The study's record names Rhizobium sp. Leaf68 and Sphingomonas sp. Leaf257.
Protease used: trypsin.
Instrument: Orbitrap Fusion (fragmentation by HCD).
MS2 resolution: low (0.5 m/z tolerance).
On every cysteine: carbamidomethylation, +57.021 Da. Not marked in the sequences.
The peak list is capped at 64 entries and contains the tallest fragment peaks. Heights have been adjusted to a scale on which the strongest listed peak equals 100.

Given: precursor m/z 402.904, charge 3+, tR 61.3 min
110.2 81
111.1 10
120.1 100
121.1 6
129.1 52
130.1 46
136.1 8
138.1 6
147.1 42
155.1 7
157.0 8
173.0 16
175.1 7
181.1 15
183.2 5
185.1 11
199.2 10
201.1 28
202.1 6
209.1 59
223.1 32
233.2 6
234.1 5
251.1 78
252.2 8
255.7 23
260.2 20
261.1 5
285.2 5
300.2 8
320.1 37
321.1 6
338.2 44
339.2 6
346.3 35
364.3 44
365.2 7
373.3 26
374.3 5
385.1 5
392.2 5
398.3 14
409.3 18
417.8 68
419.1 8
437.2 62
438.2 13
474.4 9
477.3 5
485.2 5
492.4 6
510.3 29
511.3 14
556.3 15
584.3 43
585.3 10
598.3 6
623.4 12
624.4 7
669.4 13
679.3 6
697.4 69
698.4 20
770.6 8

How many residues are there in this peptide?
A total of 10 residues.

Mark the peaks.
147.1  y1
260.2  y2
373.3  y3
510.3  y4
255.7  y4^2
623.4  y5
770.6  y6
209.1  b2
338.2  b3
437.2  b4
584.3  b5
697.4  b6
417.8  b7^2
474.4  b8^2
129.1  y1-H2O
492.4  y4-H2O
320.1  b3-H2O
679.3  b6-H2O
181.1  a2
110.2  imm(H)
120.1  imm(F)
374.3  y3 M+1
438.2  b4 M+1
585.3  b5 M+1
698.4  b6 M+1

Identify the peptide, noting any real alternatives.
1) HAEVFLHLLK	near certain

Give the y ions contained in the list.
y1, y2, y3, y4, y5 and y6.

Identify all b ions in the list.
b2, b3, b4, b5, b6, b7 and b8.

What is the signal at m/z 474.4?
m/z: 474.4 | Ion: b8^2 | Description: the first 8 residues (HAEVFLHL), charge 2+

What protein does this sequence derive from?
LLM class flavin-dependent oxidoreductase (HKX05_06925, A0A7Y7QTW5, Sphingomonas sanguinis), residues 141 to 150 (not unique: other genes encoding it, 4).